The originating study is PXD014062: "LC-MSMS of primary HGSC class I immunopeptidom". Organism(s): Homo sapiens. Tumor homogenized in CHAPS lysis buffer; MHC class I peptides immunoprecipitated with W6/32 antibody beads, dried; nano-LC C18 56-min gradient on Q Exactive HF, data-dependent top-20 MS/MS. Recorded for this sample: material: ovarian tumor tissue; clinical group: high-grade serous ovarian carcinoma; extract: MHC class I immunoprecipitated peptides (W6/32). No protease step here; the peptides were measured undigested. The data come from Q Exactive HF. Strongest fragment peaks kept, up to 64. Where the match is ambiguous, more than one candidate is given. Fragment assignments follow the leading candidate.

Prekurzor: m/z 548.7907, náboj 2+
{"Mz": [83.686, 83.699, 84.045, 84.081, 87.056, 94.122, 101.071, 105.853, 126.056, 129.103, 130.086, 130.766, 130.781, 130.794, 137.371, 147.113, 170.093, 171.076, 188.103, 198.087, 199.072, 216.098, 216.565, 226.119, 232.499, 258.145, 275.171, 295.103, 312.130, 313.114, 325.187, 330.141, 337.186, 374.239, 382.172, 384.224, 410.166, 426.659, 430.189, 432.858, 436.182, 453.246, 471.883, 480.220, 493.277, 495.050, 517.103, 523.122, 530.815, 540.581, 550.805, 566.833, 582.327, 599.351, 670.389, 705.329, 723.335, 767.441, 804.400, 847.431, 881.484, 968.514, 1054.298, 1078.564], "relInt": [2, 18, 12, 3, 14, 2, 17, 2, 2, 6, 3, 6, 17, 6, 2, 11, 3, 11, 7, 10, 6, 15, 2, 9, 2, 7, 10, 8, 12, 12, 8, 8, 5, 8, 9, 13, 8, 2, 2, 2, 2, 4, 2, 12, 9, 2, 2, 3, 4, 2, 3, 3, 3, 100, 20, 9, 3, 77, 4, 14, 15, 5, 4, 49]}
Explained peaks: 84.045 is imm(Q-NH3) | 84.081 is imm(K-NH3) | 87.056 is imm(N) | 101.071 is a1 | 129.103 is y1-H2O | 130.086 is y1-NH3 | 147.113 is y1 | 188.103 is a2 | 198.087 is b2-H2O | 199.072 is b2-NH3 | 216.098 is b2 | 226.119 is internal-PQ | 258.145 is y2-NH3 | 275.171 is y2 | 312.130 is b3-H2O | 313.114 is b3-NH3 | 325.187 is internal-PQV | 330.141 is b3 | 374.239 is y3 | 384.224 is y7++ | 410.166 is b4-NH3 | 453.246 is internal-PQVQ | 480.220 is b5-H2O | 493.277 is internal-PAPQV | 582.327 is y5-NH3 | 599.351 is y5 | 670.389 is y6 | 705.329 is b7-H2O | 723.335 is b7 | 767.441 is y7 | 804.400 is b8-H2O | 881.484 is y8 | 968.514 is y9
Candidates:
1. QSNPAPQVQK [99%]
Modified residues: none
Elemental formula: C46H77N15O16
Explained intensity: 70%
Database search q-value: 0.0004
Protein: Phosphatidylinositol 4,5-bisphosphate 3-kinase catalytic subunit delta isoform (PIK3CD, O00329)
Protein's organism: Homo sapiens